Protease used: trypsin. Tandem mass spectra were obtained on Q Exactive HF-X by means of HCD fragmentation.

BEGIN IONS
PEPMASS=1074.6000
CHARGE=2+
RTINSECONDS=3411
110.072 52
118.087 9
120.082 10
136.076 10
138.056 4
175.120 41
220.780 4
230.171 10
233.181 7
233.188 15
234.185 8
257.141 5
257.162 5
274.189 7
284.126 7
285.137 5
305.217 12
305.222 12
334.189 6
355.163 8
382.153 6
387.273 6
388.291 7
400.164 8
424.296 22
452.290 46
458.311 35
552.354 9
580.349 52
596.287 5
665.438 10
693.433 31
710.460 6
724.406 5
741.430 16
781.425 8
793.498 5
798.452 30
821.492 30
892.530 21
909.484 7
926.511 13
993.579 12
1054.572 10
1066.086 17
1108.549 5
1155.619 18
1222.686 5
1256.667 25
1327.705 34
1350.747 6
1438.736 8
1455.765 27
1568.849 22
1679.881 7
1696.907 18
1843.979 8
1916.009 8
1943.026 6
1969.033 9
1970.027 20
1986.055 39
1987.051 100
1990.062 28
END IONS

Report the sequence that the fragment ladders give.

Charge 2+ and m/z 1074.6000 put the neutral mass of the precursor at 2147.185 Da.

y ions read from the C-terminal end; the starting point is water plus a proton (19.018):
y1 175.120: +156.102 = R
y2 274.189: +99.069 = V
y3 387.273: +113.084 = L/I
y4 458.311: +71.038 = A
y 741.430: +283.119 = a gap consistent with P + W
y 798.452: +57.022 = G
y 926.511: +128.059 = Q
y 1054.572: +128.061 = Q
y 1155.619: +101.047 = T
y 1256.667: +101.048 = T
y 1327.705: +71.038 = A
y 1455.765: +128.060 = Q
y 1568.849: +113.084 = L/I
y 1696.907: +128.058 = Q
MH+ exceeds the last y ion by 451.29, corresponding to F with the terminal +304.21

b-ion ladder, read starting at the N-terminus, from a single proton (1.007):
b1 452.290: +451.283 = F with the terminal +304.21
b2 580.349: +128.059 = Q
b3 693.433: +113.084 = L/I
b4 821.492: +128.059 = Q
b5 892.530: +71.038 = A
b6 993.579: +101.049 = T
b8 1222.686: +229.107 = a gap consistent with Q + T
b9 1350.747: +128.061 = Q

So far the sequence reads [+304.2071]-FQLQATTQQG[283.119 Da]ALVR, with masses in place of the unread parts. Each L may be isoleucine.

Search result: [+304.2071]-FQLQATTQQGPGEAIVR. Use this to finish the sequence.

283.119: PGE, 283.117 by calculation
Whole peptide: calculated 2147.166 Da, measured 2147.185.

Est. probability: 0.99
Assignments: 175.120 y1; 274.189 y2; 387.273 y3; 458.311 y4; 741.430 y7; 798.452 y8; 926.511 y9; 1054.572 y10; 1155.619 y11; 1256.667 y12; 1327.705 y13; 1455.765 y14; 1568.849 y15; 1696.907 y16; 452.290 b1; 580.349 b2; 693.433 b3; 821.492 b4; 892.530 b5; 993.579 b6; 1222.686 b8; 1350.747 b9; 257.162 y2-NH3; 724.406 y7-NH3; 781.425 y8-NH3; 909.484 y9-NH3; 1438.736 y14-NH3; 1679.881 y16-NH3; 552.354 a2; 665.438 a3; 793.498 a4; 1066.086 precursor-NH3^2; 284.126 internal PGE; 355.163 internal PGEA; 120.082 imm(F); 305.217 cleaved tag